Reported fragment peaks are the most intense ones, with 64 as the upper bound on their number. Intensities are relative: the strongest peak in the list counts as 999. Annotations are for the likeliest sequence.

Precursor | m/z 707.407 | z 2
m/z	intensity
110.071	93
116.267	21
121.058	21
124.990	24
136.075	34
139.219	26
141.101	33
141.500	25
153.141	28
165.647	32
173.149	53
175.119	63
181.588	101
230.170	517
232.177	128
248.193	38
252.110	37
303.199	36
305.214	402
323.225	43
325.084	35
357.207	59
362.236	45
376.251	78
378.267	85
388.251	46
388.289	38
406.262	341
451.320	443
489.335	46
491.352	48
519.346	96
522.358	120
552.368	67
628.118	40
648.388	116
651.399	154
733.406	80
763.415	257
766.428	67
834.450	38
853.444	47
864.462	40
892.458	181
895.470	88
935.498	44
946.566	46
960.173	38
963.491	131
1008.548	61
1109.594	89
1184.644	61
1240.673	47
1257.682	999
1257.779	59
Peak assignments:
cleaved tag: 305.214
a1: 378.267
b1: 406.262
y1: 451.320
a2: 491.352
b2: 519.346
y2: 522.358
b3: 648.388
y3: 651.399
b4: 763.415
y4: 766.428
a5: 864.462
b5: 892.458
y5: 895.470
a6: 935.498
b6: 963.491
y6: 1008.548
Peptide call: [+304.2071]-TLEDEAK[+304.2071] 99%
PTMs: a TMTpro tag on the N-terminus and a TMTpro tag on K7
Chemical formula: C49[13C]14H106N10[15N]4O21
Calculated mass: 1412.8008 Da
Explained intensity: 45%
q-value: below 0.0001
Source protein: Myosin-9 (Myh9, Q8VDD5)
Position in protein: 1175-1181
Measured neutral mass: 1412.799 Da

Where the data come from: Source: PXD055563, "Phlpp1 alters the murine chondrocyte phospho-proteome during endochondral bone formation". The analysed material came from Mus musculus. Experimental condition: material: chondrocytes; extract: total protein (unenriched); fraction: 06. Proteins were digested with trypsin. MS used: Orbitrap Fusion Lumos.